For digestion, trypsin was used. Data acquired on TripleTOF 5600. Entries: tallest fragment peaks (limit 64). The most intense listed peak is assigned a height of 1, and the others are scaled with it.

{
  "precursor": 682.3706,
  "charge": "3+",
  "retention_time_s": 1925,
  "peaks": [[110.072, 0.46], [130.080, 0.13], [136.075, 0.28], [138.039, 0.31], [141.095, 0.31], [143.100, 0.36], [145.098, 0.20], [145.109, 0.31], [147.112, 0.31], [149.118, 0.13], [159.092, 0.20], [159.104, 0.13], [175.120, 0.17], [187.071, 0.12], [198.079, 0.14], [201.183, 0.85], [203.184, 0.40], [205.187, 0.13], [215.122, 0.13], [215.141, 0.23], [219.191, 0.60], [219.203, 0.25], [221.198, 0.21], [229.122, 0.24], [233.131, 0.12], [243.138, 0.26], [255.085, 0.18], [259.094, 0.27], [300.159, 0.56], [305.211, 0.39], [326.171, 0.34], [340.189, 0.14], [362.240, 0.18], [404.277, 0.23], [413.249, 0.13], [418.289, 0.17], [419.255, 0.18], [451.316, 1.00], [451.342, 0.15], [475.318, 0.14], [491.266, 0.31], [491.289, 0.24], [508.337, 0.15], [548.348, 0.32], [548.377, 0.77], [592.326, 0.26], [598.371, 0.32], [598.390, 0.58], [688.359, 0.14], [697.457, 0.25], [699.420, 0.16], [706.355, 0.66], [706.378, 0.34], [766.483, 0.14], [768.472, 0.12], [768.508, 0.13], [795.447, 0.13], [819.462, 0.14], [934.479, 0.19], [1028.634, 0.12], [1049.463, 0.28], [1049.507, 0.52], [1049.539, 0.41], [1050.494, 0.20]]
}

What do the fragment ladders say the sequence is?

Precursor m/z = 682.3706, charge = 3+, neutral mass = 2044.090 Da.

y series, reading in from the C-terminus, initial value water plus a proton (19.018):
y1 451.316: +432.298 = K(+304.21)
y2 598.390: +147.074 = F
y3 697.457: +99.067 = V
Taking the last y ion from MH+ leaves 1347.64 = a gap (residues unknown)

From a start of one proton (1.007), the b ions read from the N-terminal end:
b1 362.240: +361.233 = G with the terminal +304.21
b3 592.326: +230.086 = a gap that fits E + T (order open)
b4 706.378: +114.052 = N
b5 819.462: +113.084 = L/I
b6 934.479: +115.017 = D
b7 1049.507: +115.028 = D

Across the two ladders, b 1049.507 to the complement of y 697.457: 299.14 = a gap (residues unknown)

That gives [+304.2054]-G{230.086}NLDD{299.14}VFK[+304.2054]; these steps do not settle the rest. I and L are not distinguished.

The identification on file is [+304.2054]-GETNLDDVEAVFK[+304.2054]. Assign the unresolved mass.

230.086 Da is ET, whose residues add up to 230.090.
299.14 Da is VEA, whose residues add up to 299.148.
The peptide's calculated mass is 2044.094 Da.

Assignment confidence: secure
Peaks accounted for: 451.316 (y1 +K[+304.2054]) | 598.390 (y2 +F) | 697.457 (y3 +V) | 362.240 (b1 +[+304.2054]-G) | 592.326 (b3 +ET) | 706.378 (b4 +N) | 819.462 (b5 +L) | 934.479 (b6 +D) | 1049.507 (b7 +D) | 688.359 (b4-H2O) | 300.159 (int VEA) | 305.211 (cleaved tag)